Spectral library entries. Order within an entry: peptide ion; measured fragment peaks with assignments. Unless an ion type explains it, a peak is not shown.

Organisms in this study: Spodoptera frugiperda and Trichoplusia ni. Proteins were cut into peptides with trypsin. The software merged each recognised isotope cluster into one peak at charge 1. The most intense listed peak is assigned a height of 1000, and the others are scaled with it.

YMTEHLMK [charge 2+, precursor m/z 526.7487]
[129.102,94] "y1-H2O",[130.086,67] "y1-NH3",[136.076,675] "Imm-Y",[147.113,155] "y1",[251.150,32] "int. HL",[267.116,662] "a2",[278.154,134] "y2",[295.111,100] "b2",[368.158,185] "int. TEH",[379.697,21] "y6++"
[391.238,67] "y3",[436.207,18] "y7-H2O++",[445.218,66] "y7++",[481.242,182] "int. TEHL",[499.199,29] "int. MTEH",[517.744,28] "prec-H2O++",[657.341,128] "y5",[740.380,22] "y6-H2O",[758.388,1000] "y6",[775.348,35] "b6"
[871.411,66] "y7-H2O",[889.426,501] "y7"
Chance of being right: 0.99

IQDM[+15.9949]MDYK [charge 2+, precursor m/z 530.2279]
[129.103,95] "y1-H2O",[130.086,50] "y1-NH3",[136.075,54] "Imm-Y",[147.113,136] "y1",[214.154,18] "a2",[225.124,133] "b2-NH3",[242.150,174] "b2",[244.093,33] "int. QD",[263.069,109] "int. DM[+15.9949]",[292.166,58] "y2-H2O"
[310.176,686] "y2",[357.176,40] "b3",[391.130,34] "int. QDM[+15.9949]",[394.111,60] "int. DM[+15.9949]M",[425.205,161] "y3",[504.212,12] "b4",[509.140,143] "int. DM[+15.9949]MD",[639.281,108] "y5-CH4SO",[703.281,182] "y5",[750.281,35] "b6"
[754.309,681] "y6-CH4SO",[818.308,1000] "y6",[882.364,234] "y7-CH4SO",[928.354,259] "y7-H2O",[929.341,461] "y7-NH3",[946.365,566] "y7"
Chance of being right: 0.98

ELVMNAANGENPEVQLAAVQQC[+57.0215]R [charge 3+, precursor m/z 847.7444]
[175.119,58] "y1",[199.109,63] "int. PE-CO",[212.103,32] "int. NP",[215.139,104] "a2",[225.123,31] "b2-H2O",[227.103,205] "int. PE",[228.134,59] "int. VQ",[242.149,38] "int. QL",[243.134,161] "b2",[246.090,35] "int. MN"
[257.124,26] "int. QQ",[301.114,31] "int. NGE",[313.186,36] "int. QLA",[317.127,16] "int. MNA",[318.121,27] "y2-NH3",[324.191,40] "b3-H2O",[326.172,65] "int. PEV",[335.148,75] "y2",[341.145,35] "int. ENP",[342.201,134] "b3"
[345.157,26] "int. VMN",[388.165,15] "int. MNAA",[446.181,31] "y3-NH3",[454.229,124] "int. PEVQ",[463.209,112] "y3",[473.243,26] "b4",[570.264,26] "b5-NH3",[574.242,29] "y4-NH3",[587.285,29] "b5",[591.267,330] "y4"
[640.311,127] "b6-H2O",[658.326,71] "b6",[690.337,355] "y5",[699.861,16] "y12++",[712.342,48] "b7-NH3",[729.359,51] "b7",[761.372,662] "y6",[815.391,32] "y7-NH3",[832.410,1000] "y7",[843.400,43] "b8"
[882.415,31] "b9-H2O",[945.494,517] "y8",[1012.432,34] "b10-NH3",[1029.464,67] "b10",[1056.532,63] "y9-NH3",[1073.553,568] "y9",[1125.507,16] "b11-H2O",[1126.486,97] "b11-NH3",[1143.507,232] "b11",[1172.627,242] "y10"
[1301.669,22] "y11",[1351.592,39] "b13-H2O",[1369.603,45] "b13",[1398.720,200] "y12"
Chance of being right: 0.99